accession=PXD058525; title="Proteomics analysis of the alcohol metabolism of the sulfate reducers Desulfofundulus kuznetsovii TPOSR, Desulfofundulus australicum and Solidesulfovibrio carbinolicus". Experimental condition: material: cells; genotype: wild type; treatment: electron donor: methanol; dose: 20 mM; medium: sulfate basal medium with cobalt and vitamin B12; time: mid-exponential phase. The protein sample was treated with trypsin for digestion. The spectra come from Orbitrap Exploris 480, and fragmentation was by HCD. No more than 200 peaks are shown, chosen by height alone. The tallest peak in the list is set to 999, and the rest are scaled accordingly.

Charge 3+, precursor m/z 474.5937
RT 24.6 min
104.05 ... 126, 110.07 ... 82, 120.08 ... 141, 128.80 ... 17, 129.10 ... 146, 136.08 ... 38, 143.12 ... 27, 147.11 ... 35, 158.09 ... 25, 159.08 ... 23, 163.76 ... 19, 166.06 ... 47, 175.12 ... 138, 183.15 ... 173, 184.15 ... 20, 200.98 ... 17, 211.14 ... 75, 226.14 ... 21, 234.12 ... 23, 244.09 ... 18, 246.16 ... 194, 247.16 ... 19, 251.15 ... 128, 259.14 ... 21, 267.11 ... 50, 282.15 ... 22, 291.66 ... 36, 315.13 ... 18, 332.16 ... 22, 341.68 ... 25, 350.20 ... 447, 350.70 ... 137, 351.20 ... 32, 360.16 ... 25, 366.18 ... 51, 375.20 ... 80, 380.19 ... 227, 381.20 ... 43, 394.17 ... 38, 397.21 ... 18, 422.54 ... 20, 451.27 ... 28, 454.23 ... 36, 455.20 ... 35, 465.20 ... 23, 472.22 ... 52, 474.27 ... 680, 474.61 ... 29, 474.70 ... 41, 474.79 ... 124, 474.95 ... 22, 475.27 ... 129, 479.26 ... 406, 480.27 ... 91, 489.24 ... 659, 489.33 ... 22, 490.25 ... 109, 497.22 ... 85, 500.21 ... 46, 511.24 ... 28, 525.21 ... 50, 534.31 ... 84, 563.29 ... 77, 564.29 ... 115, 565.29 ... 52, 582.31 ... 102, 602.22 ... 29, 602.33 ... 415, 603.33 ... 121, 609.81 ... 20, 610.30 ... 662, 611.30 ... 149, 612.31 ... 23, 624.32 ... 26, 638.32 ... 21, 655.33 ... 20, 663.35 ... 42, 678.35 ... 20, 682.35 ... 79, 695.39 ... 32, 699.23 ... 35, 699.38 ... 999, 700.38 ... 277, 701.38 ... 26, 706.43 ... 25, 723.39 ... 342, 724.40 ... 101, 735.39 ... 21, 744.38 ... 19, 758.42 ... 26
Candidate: IHEVMIPLNEAR (confidence 99%)
Formula: C62H104N18O18S | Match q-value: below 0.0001 | Residues whose order the peaks leave open: I1-H2
Marked peaks: 104.05 is M immonium, 110.07 is H immonium, 158.09 is y1-NH3, 175.12 is y1, 183.15 is int. IP-CO, 184.15 is int. IP-CO iso1, 211.14 is int. IP, 244.09 is int. NE, 246.16 is y2, 247.16 is y2 iso1, 251.15 is b2, 267.11 is int. HE, 315.13 is int. NEA, 341.68 is y6-NH3 2+, 350.20 is y6 2+, 350.70 is y6 2+ iso1, 351.20 is y6 2+ iso2, 360.16 is int. EVM, 366.18 is int. HEV, 375.20 is y3, 380.19 is b3, 381.20 is b3 iso1, 451.27 is a4, 472.22 is y4-NH3, 479.26 is b4, 480.27 is b4 iso1, 489.24 is y4, 490.25 is y4 iso1, 497.22 is int. HEVM, 582.31 is a5, 602.33 is y5, 603.33 is y5 iso1, 610.30 is b5, 611.30 is b5 iso1, 612.31 is b5 iso2, 682.35 is y6-NH3, 695.39 is a6, 699.38 is y6, 700.38 is y6 iso1, 701.38 is y6 iso2, 723.39 is b6, 724.40 is b6 iso1